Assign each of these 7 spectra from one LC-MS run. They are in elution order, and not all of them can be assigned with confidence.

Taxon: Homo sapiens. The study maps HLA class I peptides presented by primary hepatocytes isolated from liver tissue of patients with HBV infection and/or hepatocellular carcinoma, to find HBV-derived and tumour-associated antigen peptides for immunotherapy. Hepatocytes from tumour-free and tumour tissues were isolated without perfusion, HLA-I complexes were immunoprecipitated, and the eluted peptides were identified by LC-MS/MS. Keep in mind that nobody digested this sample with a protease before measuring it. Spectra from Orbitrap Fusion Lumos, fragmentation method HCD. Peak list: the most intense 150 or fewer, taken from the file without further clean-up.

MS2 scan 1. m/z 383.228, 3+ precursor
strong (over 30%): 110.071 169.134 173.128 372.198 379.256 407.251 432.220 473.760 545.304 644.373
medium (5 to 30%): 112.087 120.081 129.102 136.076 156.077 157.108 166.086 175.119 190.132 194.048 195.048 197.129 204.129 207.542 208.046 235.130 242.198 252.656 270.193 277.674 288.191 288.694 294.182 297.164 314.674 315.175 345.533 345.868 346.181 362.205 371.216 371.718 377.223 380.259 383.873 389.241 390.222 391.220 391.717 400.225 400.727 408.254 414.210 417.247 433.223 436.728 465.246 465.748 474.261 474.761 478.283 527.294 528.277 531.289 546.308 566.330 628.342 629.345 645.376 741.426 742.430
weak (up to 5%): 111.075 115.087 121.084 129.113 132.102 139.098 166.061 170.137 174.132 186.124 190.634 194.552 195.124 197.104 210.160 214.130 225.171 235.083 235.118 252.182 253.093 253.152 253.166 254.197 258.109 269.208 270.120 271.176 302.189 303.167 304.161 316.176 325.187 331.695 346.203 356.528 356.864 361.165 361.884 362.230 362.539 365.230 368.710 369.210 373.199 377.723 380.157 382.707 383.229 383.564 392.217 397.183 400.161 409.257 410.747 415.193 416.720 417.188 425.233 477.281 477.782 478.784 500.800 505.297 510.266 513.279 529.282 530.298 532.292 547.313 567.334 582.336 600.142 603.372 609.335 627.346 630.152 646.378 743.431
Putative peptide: RIHPVQERI (0.80) or RLHPVQERI (0.15)
Mass alone cannot separate the I and L versions.
Identified fragments, taking the likeliest candidate: 132.102 y1, 417.247 y3, 545.304 y4, 644.373 y5, 741.426 y6, 371.216 y6++, 270.193 b2, 407.251 b3, 204.129 b3++, 252.656 b4++, 603.372 b5, 302.189 b5++, 271.176 y2-NH3, 527.294 y4-H2O, 528.277 y4-NH3, 627.346 y5-NH3, 252.182 b2-H2O, 253.166 b2-NH3, 389.241 b3-H2O, 390.222 b3-NH3, 195.124 b3-H2O++, 129.113 a1, 242.198 a2, 379.256 a3, 377.223 p-H2O+++, 383.229 p+++, 169.134 internal PV-CO, 197.129 internal PV, 235.118 internal HP, 258.109 internal QE, 325.187 internal PVQ, 414.210 internal QER, 513.279 internal VQER, 110.071 imm(H), 112.087 imm(R-NH3), 111.075 imm(H) iso1, 170.137 internal PV-CO iso1, 371.718 y6++ iso1, 380.259 a3 iso1, 383.564 p+++ iso1, 408.254 b3 iso1, 409.257 b3 iso2, 529.282 y4-NH3 iso1, 546.308 y4 iso1, 547.313 y4 iso2, 645.376 y5 iso1, 646.378 y5 iso2, 742.430 y6 iso1, 743.431 y6 iso2
Apparently also in the isolation window: SRAGPLSGKKF, charge 3, m/z 383.22; its peaks: 166.086 y1, 294.182 y2, 315.175 b3, 372.198 b4, 566.330 y5, 582.336 b6

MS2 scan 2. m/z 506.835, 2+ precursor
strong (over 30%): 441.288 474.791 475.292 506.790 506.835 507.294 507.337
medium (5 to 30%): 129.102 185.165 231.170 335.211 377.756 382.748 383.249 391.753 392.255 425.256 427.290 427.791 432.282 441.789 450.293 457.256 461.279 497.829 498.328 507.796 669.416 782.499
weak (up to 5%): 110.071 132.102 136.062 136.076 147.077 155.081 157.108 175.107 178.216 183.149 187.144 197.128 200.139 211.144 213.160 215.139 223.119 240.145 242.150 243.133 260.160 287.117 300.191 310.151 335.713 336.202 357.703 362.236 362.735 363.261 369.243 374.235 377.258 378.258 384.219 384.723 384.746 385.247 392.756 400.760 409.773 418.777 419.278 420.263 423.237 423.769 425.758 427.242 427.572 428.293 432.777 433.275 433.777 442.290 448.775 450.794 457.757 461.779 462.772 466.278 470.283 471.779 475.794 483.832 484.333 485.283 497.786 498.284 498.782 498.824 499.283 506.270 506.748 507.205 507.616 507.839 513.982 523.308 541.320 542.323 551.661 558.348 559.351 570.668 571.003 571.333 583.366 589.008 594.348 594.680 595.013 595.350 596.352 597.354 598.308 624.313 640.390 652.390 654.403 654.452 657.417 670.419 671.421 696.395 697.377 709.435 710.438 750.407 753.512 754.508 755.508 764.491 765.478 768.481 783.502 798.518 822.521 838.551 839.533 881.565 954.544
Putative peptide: RQGKAKLVI (0.98)
Molecular formula: C45H85N15O11
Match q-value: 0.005
Identified fragments: 132.102 y1, 231.170 y2, 470.283 b4, 541.320 b5, 669.416 b6, 335.211 b6++, 782.499 b7, 391.753 b7++, 881.565 b8, 441.288 b8++, 213.160 y2-H2O, 654.452 y6-NH3, 839.533 y8-NH3, 523.308 b5-H2O, 652.390 b6-NH3, 764.491 b7-H2O, 765.478 b7-NH3, 382.748 b7-H2O++, 432.282 b8-H2O++, 432.777 b8-NH3++, 442.290 a4, 754.508 a7, 497.829 p-H2O++, 506.835 p++, 200.139 internal KA, 335.713 b6++ iso1, 383.249 b7-H2O++ iso1, 392.255 b7++ iso1, 392.756 b7++ iso2, 433.275 b8-NH3++ iso1, 433.777 b8-NH3++ iso2, 441.789 b8++ iso1, 498.328 p-H2O++ iso1, 507.337 p++ iso1, 507.839 p++ iso2, 542.323 b5 iso1, 670.419 b6 iso1, 671.421 b6 iso2, 755.508 a7 iso1, 783.502 b7 iso1

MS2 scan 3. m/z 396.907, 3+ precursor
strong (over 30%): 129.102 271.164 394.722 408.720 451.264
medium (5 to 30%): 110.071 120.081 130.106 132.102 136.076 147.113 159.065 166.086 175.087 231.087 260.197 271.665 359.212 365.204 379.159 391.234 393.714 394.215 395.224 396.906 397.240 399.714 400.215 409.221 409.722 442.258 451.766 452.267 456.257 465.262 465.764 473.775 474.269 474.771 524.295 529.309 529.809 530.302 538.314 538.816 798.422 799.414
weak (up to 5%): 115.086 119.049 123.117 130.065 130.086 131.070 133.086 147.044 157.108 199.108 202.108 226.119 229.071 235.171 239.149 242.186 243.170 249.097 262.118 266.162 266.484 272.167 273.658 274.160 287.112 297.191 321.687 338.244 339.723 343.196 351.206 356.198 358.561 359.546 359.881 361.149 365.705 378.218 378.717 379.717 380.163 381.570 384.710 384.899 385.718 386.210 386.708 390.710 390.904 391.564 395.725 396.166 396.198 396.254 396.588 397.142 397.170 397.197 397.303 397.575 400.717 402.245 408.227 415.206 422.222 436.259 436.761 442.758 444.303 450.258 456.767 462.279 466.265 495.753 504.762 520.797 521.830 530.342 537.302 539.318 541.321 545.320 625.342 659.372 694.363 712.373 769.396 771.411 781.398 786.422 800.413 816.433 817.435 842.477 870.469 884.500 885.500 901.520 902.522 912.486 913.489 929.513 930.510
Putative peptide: RRLDTSSLKL (0.99)
Molecular formula: C50H93N17O16
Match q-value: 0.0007
Identified fragments: 132.102 y1, 260.197 y2, 157.108 b2++, 541.321 b4, 271.164 b4++, 321.687 b5++, 365.204 b6++, 816.433 b7, 408.720 b7++, 929.513 b8, 465.262 b8++, 529.309 b9++, 242.186 y2-H2O, 243.170 y2-NH3, 524.295 b4-NH3, 625.342 b5-NH3, 712.373 b6-NH3, 356.198 b6-H2O++, 798.422 b7-H2O, 399.714 b7-H2O++, 912.486 b8-NH3, 456.257 b8-H2O++, 520.797 b9-NH3++, 901.520 a8, 390.904 p-H2O+++, 391.234 p-NH3+++, 396.906 p+++, 271.665 b4++ iso1, 272.167 b4++ iso2, 365.705 b6++ iso1, 400.215 b7-H2O++ iso1, 400.717 b7-H2O++ iso2, 409.221 b7++ iso1, 409.722 b7++ iso2, 465.764 b8++ iso1, 466.265 b8++ iso2, 529.809 b9++ iso1, 817.435 b7 iso1, 902.522 a8 iso1, 913.489 b8-NH3 iso1, 930.510 b8 iso1

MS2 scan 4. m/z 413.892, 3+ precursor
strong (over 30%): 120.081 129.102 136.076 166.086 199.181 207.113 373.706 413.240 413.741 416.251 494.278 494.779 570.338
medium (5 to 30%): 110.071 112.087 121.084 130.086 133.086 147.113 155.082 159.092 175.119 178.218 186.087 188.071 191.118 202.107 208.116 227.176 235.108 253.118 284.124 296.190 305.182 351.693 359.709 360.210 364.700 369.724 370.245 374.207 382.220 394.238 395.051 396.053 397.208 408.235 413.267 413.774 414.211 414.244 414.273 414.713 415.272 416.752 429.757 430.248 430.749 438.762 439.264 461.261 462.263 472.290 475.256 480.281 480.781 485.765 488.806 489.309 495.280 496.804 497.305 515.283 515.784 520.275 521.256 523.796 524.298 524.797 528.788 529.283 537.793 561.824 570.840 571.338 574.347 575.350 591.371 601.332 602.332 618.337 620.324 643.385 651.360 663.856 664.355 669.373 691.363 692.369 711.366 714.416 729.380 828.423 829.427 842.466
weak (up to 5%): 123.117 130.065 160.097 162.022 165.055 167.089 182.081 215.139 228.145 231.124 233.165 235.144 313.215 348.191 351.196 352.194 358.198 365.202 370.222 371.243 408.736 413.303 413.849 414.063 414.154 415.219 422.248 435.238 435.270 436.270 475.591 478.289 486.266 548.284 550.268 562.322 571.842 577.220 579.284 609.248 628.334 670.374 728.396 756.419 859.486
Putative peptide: RRFGQTIQSF (0.99)
Molecular formula: C55H86N18O15
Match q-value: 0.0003
Identified fragments: 166.086 y1, 253.118 y2, 373.706 b6++, 859.486 b7, 430.248 b7++, 494.278 b8++, 537.793 b9++, 235.108 y2-H2O, 628.334 b5-NH3, 728.396 b6-H2O, 729.380 b6-NH3, 364.700 b6-H2O++, 842.466 b7-NH3, 485.765 b8-NH3++, 528.788 b9-H2O++, 529.283 b9-NH3++, 112.087 imm(R-NH3), 120.081 imm(F), 121.084 imm(F) iso1, 167.089 y1 iso1, 365.202 b6-H2O++ iso1, 374.207 b6++ iso1, 430.749 b7++ iso1, 486.266 b8-NH3++ iso1, 494.779 b8++ iso1, 495.280 b8++ iso2

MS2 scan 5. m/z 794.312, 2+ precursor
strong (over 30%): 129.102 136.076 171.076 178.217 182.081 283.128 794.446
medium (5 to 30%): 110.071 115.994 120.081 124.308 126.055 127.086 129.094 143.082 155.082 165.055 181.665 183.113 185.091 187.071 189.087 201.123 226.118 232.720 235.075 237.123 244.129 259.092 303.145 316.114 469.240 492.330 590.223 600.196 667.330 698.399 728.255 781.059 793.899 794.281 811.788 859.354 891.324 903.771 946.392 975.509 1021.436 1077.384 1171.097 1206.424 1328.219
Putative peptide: M(+15.99)SDSYQYGEEVTY (0.99)
Molecular formula: C68H94N14O28S
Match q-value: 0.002
Identified fragments: 182.081 y1, 283.128 y2, 235.075 b2, 600.196 b5, 728.255 b6, 891.324 b7, 1077.384 b9, 1206.424 b10, 171.076 b2-CH4SO, 316.114 internal GEE, 136.076 imm(Y)

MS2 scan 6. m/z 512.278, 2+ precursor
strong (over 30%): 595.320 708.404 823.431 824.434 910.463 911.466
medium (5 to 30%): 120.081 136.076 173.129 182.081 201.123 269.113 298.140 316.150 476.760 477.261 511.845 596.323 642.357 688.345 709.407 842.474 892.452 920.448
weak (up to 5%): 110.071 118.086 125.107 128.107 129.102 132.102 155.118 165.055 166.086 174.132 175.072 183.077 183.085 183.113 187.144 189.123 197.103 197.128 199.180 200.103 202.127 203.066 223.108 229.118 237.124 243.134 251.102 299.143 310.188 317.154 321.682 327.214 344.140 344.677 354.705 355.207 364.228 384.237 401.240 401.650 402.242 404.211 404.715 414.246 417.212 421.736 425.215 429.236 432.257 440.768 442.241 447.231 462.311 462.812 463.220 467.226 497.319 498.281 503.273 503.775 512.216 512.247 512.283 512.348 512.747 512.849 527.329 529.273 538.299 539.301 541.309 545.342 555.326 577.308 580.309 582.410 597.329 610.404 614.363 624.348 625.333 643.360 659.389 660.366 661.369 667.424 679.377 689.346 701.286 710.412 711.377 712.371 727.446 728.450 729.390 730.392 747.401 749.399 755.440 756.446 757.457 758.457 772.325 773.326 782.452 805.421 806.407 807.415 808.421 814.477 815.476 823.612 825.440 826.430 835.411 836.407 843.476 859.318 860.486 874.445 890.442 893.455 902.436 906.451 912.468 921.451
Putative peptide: LSDLGRLSY (0.99)
Molecular formula: C45H74N12O15
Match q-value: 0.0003
Identified fragments: 182.081 y1, 269.113 y2, 538.299 y4, 595.320 y5, 708.404 y6, 354.705 y6++, 823.431 y7, 910.463 y8, 201.123 b2, 316.150 b3, 429.236 b4, 642.357 b6, 321.682 b6++, 755.440 b7, 842.474 b8, 421.736 b8++, 251.102 y2-H2O, 577.308 y5-H2O, 805.421 y7-H2O, 806.407 y7-NH3, 892.452 y8-H2O, 183.113 b2-H2O, 298.140 b3-H2O, 624.348 b6-H2O, 625.333 b6-NH3, 173.129 a2, 401.240 a4, 614.363 a6, 727.446 a7, 814.477 a8, 503.273 p-H2O++, 175.072 internal SD-CO, 203.066 internal SD, 229.118 internal DL, 327.214 internal LGR, 414.246 internal GRLS, 442.241 internal DLGR, 136.076 imm(Y), 174.132 a2 iso1, 183.085 y1 iso1, 202.127 b2 iso1, 299.143 b3-H2O iso1, 317.154 b3 iso1, 355.207 y6++ iso1, 402.242 a4 iso1, 503.775 p-H2O++ iso1, 539.301 y4 iso1, 596.323 y5 iso1, 597.329 y5 iso2, 643.360 b6 iso1, 709.407 y6 iso1, 710.412 y6 iso2, 728.450 a7 iso1, 756.446 b7 iso1, 757.457 b7 iso2, 807.415 y7-NH3 iso1, 808.421 y7-NH3 iso2, 815.476 a8 iso1, 824.434 y7 iso1, 825.440 y7 iso2, 843.476 b8 iso1, 893.455 y8-H2O iso1, 911.466 y8 iso1, 912.468 y8 iso2

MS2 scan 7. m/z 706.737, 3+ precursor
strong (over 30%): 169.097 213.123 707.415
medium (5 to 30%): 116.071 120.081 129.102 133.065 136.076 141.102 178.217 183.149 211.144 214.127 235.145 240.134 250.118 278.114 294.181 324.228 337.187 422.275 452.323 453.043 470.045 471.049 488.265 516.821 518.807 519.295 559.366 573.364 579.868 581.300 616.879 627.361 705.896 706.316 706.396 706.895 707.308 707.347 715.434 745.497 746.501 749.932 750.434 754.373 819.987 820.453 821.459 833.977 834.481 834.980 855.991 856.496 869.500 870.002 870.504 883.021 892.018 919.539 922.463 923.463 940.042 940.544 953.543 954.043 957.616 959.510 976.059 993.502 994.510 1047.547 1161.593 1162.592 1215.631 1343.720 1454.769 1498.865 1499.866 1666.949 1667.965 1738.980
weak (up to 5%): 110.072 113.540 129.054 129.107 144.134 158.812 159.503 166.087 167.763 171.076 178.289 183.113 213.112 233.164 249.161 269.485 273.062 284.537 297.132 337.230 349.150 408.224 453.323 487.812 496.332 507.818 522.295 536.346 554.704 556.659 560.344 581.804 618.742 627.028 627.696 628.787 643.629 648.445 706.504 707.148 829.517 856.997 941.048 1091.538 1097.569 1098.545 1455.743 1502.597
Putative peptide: APAPAPEERIEPPVKPLLPP (0.90)
Molecular formula: C99H160N24O27
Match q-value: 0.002
Identified fragments: 116.071 y1, 213.123 y2, 536.346 y5, 957.616 y9, 855.991 y15++, 940.042 y17++, 627.028 y17+++, 169.097 b2, 240.134 b3, 337.187 b4, 408.224 b5, 1161.593 b11, 581.300 b11++, 1454.769 b14, 953.543 b18++, 422.275 y8-NH3++, 141.102 a2, 294.181 internal PPV, 324.228 internal PLL, 452.323 internal KPLL, 648.445 internal PVKPLL, 754.373 internal PEERIE, 214.127 y2 iso1, 453.323 internal KPLL iso1, 581.804 b11++ iso1, 627.361 y17+++ iso1, 627.696 y17+++ iso2, 856.496 y15++ iso1, 856.997 y15++ iso2, 940.544 y17++ iso1, 941.048 y17++ iso2, 954.043 b18++ iso1, 1162.592 b11 iso1